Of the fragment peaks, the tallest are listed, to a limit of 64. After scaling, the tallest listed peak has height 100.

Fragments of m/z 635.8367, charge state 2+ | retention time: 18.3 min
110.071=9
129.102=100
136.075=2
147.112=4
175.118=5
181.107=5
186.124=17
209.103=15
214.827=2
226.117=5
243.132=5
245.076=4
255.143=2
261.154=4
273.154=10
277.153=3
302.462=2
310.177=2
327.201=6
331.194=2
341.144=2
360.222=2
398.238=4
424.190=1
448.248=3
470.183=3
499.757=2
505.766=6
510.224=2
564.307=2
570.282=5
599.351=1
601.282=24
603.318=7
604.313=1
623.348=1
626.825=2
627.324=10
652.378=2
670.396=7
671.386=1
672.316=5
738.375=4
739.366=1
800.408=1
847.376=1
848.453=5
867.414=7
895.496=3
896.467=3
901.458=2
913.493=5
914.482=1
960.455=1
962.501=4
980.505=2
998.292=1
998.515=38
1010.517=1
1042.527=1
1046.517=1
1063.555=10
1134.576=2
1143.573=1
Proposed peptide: SGKPTKAPQDEL
Match confidence: near certain, 99%
Runners-up: -
Modifications: none | Theoretical neutral mass: 1269.6565 Da | Matched intensity: 38% | Backbone bonds with an ion: 8 of 11 | Protein: Protein disulfide-isomerase (A0A7M7G183) | Protein positions: 487-498 | Observed mass: 1269.659 Da
Peaks accounted for: y2-H2O = 243.132 | b3-H2O = 255.143 | b3 = 273.154 | internal-KPT = 327.201 | internal-PQD = 341.144 | internal-PTKA = 398.238 | b9^2 = 448.248 | internal-PQDE = 470.183 | y9^2 = 499.757 | b10^2 = 505.766 | b11^2 = 570.282 | b6 = 599.351 | y5 = 601.282 | internal-PTKAPQ = 623.348 | prec-H2O^2 = 626.825 | prec-NH3^2 = 627.324 | b7-H2O = 652.378 | b7 = 670.396 | y6 = 672.316 | y7 = 800.408 | b9 = 895.496 | y8 = 901.458 | y9-H2O = 980.505 | y9 = 998.515 | b10 = 1010.517
Another precursor seems to contribute: HATNPLKGYDR (2+, m/z 636.33): y1 = 175.118 | b2 = 209.103 | b4 = 424.190 | y4 = 510.224 | y7 = 848.453 | y8 = 962.501 | y9 = 1063.555

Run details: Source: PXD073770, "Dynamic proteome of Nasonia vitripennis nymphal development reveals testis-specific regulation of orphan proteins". Species of origin: Nasonia vitripennis. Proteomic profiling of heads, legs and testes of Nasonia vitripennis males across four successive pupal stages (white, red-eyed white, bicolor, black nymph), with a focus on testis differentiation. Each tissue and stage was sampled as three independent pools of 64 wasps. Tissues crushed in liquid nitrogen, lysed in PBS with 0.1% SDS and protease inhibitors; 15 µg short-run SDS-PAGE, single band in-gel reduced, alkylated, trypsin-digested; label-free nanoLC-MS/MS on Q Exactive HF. Protease for the digest: trypsin. Which instrument? Q Exactive HF.